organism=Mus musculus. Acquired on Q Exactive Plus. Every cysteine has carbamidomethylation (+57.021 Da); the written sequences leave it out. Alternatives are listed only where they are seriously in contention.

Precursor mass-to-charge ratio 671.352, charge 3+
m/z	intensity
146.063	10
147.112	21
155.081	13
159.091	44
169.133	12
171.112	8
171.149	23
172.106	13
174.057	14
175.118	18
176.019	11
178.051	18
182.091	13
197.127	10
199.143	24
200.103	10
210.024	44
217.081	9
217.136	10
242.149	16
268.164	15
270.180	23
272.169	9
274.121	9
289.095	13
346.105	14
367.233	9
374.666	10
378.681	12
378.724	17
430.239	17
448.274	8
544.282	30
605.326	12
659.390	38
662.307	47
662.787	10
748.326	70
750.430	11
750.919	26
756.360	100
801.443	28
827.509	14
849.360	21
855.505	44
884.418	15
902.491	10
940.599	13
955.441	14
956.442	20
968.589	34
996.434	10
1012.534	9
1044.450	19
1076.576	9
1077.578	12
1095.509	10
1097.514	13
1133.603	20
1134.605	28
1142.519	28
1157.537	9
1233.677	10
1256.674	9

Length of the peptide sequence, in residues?
17 residues in total.

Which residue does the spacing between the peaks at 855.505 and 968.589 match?
The interval measures 113.084 and matches leucine or isoleucine (L/I), residue mass 113.084.

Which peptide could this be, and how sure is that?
{"LRELFPVLCQPDNPSAR": "firm"}

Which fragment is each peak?
175.118 (y1) | 378.681 (y7^2+) | 378.724 (b6^2+) | 430.239 (y4) | 544.282 (y5) | 659.390 (b5) | 756.360 (y7) | 827.509 (a7) | 855.505 (b7) | 884.418 (y8) | 940.599 (a8) | 968.589 (b8) | 1044.450 (y9) | 1157.537 (y10) | 1256.674 (b10)

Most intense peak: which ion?
m/z 756.360 is due to y7, that is, the last 7 residues (PDNPSAR), charge 1+.

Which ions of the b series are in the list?
b5, b6, b7, b8 and b10.

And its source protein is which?
ATP-dependent RNA helicase DHX8 (Dhx8, A2A4P0), residues 115 to 131.

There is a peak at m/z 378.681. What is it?
It is y7^2+ at m/z 378.681: the last 7 residues (PDNPSAR), charge 2+.